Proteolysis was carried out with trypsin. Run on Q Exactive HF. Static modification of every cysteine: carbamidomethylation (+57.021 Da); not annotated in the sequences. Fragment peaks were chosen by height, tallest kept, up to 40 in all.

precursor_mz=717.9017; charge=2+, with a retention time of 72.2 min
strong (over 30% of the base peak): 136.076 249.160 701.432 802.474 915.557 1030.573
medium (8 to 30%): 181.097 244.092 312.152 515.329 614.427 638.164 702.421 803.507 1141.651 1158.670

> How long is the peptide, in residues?
It contains 12 residues.

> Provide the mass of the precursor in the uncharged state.
Result 1433.789 Da; calc: (m/z − 1.00728) × 2.

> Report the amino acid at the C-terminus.
It is arginine (R).

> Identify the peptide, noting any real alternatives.
IYQDITSVINLR
Est. probability: 99%

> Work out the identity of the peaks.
{"imm(Y)": 136.076, "internal-QD": 244.092, "a2": 249.160, "y4": 515.329, "y6": 701.432, "y7": 802.474, "y8": 915.557, "y9": 1030.573}

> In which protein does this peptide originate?
Large ribosomal subunit protein bL9 (rplI, P66320), residues 135 to 146.

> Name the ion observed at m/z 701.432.
The ion at m/z 701.432 is y6, corresponding to the last 6 residues (SVINLR), charge 1+.

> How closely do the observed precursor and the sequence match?
The calculated m/z is 717.9012, so the error is +0.7 ppm.